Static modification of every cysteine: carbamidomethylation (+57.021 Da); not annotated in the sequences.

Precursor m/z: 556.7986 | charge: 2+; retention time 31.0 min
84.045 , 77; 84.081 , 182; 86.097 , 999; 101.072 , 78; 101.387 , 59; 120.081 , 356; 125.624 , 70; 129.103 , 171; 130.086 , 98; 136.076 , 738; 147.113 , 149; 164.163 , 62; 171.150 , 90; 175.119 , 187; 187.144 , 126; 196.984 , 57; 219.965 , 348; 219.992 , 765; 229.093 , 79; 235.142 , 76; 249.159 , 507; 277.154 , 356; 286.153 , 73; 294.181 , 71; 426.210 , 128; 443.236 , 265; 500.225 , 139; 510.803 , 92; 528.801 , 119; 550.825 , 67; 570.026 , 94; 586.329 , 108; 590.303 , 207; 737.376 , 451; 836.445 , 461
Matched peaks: {"175.119": "y(1)", "443.236": "y(4)", "590.303": "y(5)", "737.376": "y(6)", "836.445": "y(7)", "277.154": "b(2)", "426.210": "y(4)-17", "249.159": "a(2)", "86.097": "imm. L/I", "120.081": "imm. F", "136.076": "imm. Y"}
Peptide candidates:
- IYVFFPNGR (0.99)
PTMs: none | Elemental formula: C55H77N13O12 | Calculated mass: 1111.5815 Da | Mass error: +1.1 ppm | Cleavages seen: 5 of 8 | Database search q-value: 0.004 | Stretches of unproven order: I1-Y2, P6-G8

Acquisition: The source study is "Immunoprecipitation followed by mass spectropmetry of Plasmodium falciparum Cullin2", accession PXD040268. Source organism: Plasmodium falciparum 3D7. Experimental condition: material: asexual blood-stage parasites (saponin-isolated); genotype: PfCullin-2-cDDHA knock-in (HA-tagged); treatment: bait PfCullin-2-HA; extract: anti-HA immunoprecipitate. The proteins were cleaved with trypsin. Recorded with HCD fragmentation (instrument: Q Exactive HF).